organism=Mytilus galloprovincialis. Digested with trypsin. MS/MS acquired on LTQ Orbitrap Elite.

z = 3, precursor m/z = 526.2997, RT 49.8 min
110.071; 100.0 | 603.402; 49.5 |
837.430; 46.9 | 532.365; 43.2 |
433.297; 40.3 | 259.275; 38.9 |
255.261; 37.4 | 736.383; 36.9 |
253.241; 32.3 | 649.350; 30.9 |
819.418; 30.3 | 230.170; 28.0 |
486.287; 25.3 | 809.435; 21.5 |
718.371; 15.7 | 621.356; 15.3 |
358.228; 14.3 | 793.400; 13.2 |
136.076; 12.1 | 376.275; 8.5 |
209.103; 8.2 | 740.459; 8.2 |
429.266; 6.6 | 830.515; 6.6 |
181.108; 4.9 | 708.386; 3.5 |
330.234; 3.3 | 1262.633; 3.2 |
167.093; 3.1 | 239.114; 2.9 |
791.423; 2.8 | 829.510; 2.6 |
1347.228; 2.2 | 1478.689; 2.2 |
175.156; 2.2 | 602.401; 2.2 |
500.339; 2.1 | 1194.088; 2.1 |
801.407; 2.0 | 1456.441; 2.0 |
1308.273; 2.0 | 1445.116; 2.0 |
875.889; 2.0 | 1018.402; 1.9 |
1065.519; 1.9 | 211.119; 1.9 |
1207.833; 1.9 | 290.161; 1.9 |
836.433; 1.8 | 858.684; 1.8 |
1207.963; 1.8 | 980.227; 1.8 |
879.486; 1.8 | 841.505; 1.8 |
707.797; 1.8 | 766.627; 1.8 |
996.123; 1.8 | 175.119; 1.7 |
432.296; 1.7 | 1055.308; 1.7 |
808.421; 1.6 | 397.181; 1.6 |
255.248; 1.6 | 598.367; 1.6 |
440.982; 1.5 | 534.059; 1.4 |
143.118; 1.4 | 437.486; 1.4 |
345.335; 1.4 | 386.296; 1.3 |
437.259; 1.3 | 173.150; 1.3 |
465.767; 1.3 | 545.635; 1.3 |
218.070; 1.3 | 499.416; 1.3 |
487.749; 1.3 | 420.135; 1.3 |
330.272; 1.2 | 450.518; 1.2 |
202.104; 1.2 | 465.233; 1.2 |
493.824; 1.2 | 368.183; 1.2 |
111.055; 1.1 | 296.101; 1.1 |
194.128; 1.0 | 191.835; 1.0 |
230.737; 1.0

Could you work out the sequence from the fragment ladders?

A neutral mass of 1575.877 Da follows from the precursor at m/z 526.2997 with charge 3+.

For the y series, read from the C-terminus and start from water plus a proton (19.018):
y1 376.275: +357.257 = K(+229.16)
y2 433.297: +57.022 = G
y3 532.365: +99.068 = V
y4 603.402: +71.037 = A
y5 740.459: +137.057 = H
y6 841.505: +101.046 = T
From the last y ion to the intact peptide (MH+): 735.38 = a gap, left open

Series: b; read from: N-terminus; start: a proton (1.007):
b1 358.228: +357.221 = Q with the terminal +229.16
b2 429.266: +71.038 = A
b3 486.287: +57.021 = G
b4 649.350: +163.063 = Y
b5 736.383: +87.033 = S
b6 837.430: +101.047 = T

Sequence matched: [TMT6plex]-QAGYSTHAVGK[TMT6plex] (theoretical mass 1575.877 Da).

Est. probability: 99%
Peak identities:
| m/z | ion |
|---|---|
| 110.071 | H immonium |
| 603.402 | y4 |
| 837.430 | b6 |
| 532.365 | y3 |
| 433.297 | y2 |
| 736.383 | b5 |
| 649.350 | b4 |
| 819.418 | b6-H2O |
| 230.170 | cleaved tag |
| 486.287 | b3 |
| 809.435 | a6 |
| 718.371 | b5-H2O |
| 621.356 | a4 |
| 358.228 | b1 |
| 136.076 | Y immonium |
| 376.275 | y1 |
| 209.103 | internal HA |
| 740.459 | y5 |
| 429.266 | b2 |
| 181.108 | internal HA-CO |
| 708.386 | a5 |
| 330.234 | a1 |
| 239.114 | internal TH |
| 211.119 | internal TH-CO |
| 841.505 | y6 |
| 397.181 | internal STHA |
| 487.749 | b7^2 |